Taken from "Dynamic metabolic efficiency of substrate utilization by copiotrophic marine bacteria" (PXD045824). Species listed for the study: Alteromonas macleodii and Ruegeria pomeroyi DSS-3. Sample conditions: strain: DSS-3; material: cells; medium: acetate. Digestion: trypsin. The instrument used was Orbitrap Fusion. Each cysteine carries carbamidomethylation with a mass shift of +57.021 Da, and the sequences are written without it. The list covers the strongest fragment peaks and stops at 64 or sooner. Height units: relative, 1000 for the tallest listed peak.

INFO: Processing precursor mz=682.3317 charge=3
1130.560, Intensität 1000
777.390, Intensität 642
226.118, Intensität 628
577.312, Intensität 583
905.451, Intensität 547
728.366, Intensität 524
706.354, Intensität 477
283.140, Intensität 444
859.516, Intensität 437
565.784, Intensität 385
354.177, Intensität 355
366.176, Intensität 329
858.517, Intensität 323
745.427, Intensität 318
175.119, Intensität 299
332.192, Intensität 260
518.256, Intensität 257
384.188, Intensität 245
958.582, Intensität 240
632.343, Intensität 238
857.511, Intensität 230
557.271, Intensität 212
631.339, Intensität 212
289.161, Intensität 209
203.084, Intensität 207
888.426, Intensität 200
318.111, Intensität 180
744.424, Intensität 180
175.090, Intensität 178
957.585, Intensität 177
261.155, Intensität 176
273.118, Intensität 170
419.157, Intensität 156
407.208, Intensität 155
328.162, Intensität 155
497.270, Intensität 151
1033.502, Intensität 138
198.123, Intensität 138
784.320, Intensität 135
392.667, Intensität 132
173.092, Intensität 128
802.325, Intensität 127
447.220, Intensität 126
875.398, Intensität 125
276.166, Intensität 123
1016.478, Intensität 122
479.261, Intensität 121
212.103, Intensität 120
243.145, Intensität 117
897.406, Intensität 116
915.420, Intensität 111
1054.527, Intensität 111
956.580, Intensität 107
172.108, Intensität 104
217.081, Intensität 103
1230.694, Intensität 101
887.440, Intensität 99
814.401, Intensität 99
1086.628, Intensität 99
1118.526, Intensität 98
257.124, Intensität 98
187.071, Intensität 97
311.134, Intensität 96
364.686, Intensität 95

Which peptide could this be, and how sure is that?
MADTPGQTLPQQAEGLMTR 0.99

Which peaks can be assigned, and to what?
a2 at 175.090; y1 at 175.119; internal AD at 187.071; internal PQ-CO at 198.123; b2 at 203.084; internal DT at 217.081; internal PQ at 226.118; internal QQ at 257.124; y2 at 276.166; internal PGQ at 283.140; y5²⁺ at 289.161; b3 at 318.111; internal QQA at 328.162; internal PQQ at 354.177; internal TPGQ at 384.188; y3 at 407.208; b4 at 419.157; internal PGQTL at 497.270; y10-NH3²⁺ at 557.271; y10²⁺ at 565.784; y5 at 577.312; y6 at 706.354; y13-NH3²⁺ at 728.366; y7 at 777.390; y8-H2O at 887.440; y8-NH3 at 888.426; b9-H2O at 897.406; y8 at 905.451; b9 at 915.420; y9-NH3 at 1016.478; y9 at 1033.502; y10 at 1130.560

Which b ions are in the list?
b2, b3, b4 and b9.